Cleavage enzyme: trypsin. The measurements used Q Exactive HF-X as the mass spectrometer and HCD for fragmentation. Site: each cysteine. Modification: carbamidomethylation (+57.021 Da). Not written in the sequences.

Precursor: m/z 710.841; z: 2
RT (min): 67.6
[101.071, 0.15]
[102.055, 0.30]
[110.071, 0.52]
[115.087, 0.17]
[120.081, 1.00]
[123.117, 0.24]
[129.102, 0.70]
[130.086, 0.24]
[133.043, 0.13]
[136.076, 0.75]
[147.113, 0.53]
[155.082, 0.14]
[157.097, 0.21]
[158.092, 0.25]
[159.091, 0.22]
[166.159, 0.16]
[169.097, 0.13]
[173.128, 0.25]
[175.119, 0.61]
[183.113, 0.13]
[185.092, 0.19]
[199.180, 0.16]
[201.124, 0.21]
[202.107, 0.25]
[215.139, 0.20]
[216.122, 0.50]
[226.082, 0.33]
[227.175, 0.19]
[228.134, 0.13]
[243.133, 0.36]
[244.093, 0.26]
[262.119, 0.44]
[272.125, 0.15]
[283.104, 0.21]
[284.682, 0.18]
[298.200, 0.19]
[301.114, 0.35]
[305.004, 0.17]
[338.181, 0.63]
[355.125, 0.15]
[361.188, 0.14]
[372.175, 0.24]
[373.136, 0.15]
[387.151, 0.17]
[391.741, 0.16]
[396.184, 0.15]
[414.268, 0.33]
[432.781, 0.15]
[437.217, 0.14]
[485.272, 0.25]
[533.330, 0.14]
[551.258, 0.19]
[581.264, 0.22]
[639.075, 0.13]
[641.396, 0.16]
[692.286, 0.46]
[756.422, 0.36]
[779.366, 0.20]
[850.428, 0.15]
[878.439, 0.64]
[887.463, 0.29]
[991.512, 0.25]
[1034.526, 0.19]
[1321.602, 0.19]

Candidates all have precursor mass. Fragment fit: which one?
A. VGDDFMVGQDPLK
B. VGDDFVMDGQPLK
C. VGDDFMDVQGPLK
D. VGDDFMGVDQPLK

Answer: C (VGDDFMDVQGPLK). b and y ions that find a matching peak: 8 for A, 7 for B, 10 for C and 8 for D.

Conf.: firm
Labelled peaks: imm(Q) (101.071), imm(F) (120.081), a2 (129.102), y1-NH3 (130.086), y1 (147.113), b2 (157.097), b3 (272.125), b4 (387.151), y4 (414.268), y6 (641.396), y7 (756.422), y8 (887.463), y9 (1034.526), y12 (1321.602)